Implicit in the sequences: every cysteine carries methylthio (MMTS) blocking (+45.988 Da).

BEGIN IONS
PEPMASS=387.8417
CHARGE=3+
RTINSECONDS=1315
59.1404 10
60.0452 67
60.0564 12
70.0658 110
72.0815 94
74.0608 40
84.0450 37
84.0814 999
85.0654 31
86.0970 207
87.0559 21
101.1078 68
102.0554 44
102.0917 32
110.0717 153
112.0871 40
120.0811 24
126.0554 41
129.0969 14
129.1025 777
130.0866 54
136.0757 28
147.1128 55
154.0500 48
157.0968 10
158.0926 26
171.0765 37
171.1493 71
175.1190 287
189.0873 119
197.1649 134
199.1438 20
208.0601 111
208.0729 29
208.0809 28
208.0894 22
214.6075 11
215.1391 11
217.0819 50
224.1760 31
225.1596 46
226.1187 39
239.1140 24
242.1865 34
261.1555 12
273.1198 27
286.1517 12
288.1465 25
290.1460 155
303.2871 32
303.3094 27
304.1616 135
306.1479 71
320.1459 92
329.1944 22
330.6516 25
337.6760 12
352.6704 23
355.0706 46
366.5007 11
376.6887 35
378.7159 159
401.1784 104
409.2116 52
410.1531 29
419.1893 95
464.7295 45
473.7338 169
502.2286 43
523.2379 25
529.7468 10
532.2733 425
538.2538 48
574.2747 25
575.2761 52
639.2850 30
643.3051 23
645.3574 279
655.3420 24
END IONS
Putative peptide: REDTHICNK
Reliability: probable
PTMs: only the fixed ones; Formula: C45H76N16O16S2; Bond coverage: 7 of 8; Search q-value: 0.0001; Species: Mus musculus; Neutral mass: 1160.503 Da; Stretches of unproven order: R1-E2
Peak assignments: 74.06 is y1++, 84.05 is Imm-E-H2O, 84.08 is Imm-K-NH3, 86.10 is Imm-L/I, 87.06 is Imm-N, 101.11 is Imm-K, 102.06 is Imm-E, 110.07 is Imm-H, 112.09 is Imm-R-NH3, 129.10 is y1-H2O, 130.09 is y1-NH3, 147.11 is y1, 261.16 is y2, 286.15 is b2, 320.15 is b5++, 330.65 is y5++, 376.69 is b6++, 401.18 is b3, 410.15 is y3, 502.23 is b4, 523.24 is y4, 639.29 is b5

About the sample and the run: Material from Mus musculus was analysed. Sample conditions: strain: TSGFP trophoblast stem cell line; material: trophoblast stem cells; genotype: Tbl1x-3xFlag overexpression; treatment: PD0325901; dose: 3 µM; extract: anti-FLAG co-immunoprecipitation of nuclear extract, on-bead digest; method: Q Exactive HF. Enzymatic digestion was performed using trypsin. MS/MS fragmentation: HCD.